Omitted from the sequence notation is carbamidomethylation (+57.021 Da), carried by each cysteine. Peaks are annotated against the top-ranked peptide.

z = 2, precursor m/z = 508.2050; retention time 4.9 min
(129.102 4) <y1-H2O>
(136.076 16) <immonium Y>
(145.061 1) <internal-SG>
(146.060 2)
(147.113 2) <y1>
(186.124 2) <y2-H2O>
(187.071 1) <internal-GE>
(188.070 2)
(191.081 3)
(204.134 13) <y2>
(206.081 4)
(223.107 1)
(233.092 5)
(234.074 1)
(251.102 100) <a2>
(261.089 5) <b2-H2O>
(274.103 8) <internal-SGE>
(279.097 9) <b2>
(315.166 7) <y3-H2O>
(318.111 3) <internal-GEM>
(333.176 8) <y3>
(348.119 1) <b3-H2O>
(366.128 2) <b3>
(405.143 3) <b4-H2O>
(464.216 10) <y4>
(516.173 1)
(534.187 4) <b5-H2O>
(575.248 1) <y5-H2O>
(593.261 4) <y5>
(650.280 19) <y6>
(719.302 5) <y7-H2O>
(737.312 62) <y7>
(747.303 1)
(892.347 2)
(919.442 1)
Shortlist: {"DYSGEMEGK": "very strong, 99%"}
Bond coverage: 7 of 8; Precursor neutral mass: 1014.395 Da

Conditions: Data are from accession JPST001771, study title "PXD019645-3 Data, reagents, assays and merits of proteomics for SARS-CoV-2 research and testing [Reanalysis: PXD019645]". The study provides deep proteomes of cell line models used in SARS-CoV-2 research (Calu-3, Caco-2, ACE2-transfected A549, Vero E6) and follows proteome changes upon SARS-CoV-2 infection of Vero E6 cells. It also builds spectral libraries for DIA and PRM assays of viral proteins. Sample conditions: material: cells. Peptides were generated by digestion with trypsin. Instrument of acquisition: Orbitrap Fusion Lumos.